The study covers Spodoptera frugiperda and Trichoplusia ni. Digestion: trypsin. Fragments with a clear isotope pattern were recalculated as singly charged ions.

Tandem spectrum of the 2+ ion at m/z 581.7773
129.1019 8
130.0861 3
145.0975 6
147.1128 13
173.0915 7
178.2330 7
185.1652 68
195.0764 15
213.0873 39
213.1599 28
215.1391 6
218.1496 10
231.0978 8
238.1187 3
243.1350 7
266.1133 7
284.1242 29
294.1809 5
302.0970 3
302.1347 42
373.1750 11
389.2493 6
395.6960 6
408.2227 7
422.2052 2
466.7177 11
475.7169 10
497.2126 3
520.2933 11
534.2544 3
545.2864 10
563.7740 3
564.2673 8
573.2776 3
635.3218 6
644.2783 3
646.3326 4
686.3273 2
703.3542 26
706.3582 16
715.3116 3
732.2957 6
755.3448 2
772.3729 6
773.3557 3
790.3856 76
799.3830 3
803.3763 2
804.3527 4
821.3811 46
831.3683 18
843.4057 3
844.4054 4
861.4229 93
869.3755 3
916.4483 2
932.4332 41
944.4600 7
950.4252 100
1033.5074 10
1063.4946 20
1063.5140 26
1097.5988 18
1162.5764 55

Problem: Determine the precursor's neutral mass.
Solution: 1161.540 Da; that is (m/z − 1.00728) times 2.

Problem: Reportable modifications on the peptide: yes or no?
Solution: Yes, report acetylation on the N-terminus.

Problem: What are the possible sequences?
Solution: [+42.0106]-STAASGTHNFK [0.99]

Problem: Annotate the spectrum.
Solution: 147.1128 [y1]; 294.1809 [y2]; 408.2227 [y3]; 545.2864 [y4]; 646.3326 [y5]; 703.3542 [y6]; 790.3856 [y7]; 395.6960 [y7^2]; 861.4229 [y8]; 1033.5074 [y10]; 231.0978 [b2]; 302.1347 [b3]; 373.1750 [b4]; 869.3755 [b9]; 129.1019 [y1-H2O]; 130.0861 [y1-NH3]; 686.3273 [y6-NH3]; 772.3729 [y7-H2O]; 773.3557 [y7-NH3]; 843.4057 [y8-H2O]; 422.2052 [y8-H2O^2]; 213.0873 [b2-H2O]; 284.1242 [b3-H2O]; 145.0975 [int TA-CO]; 173.0915 [int TA]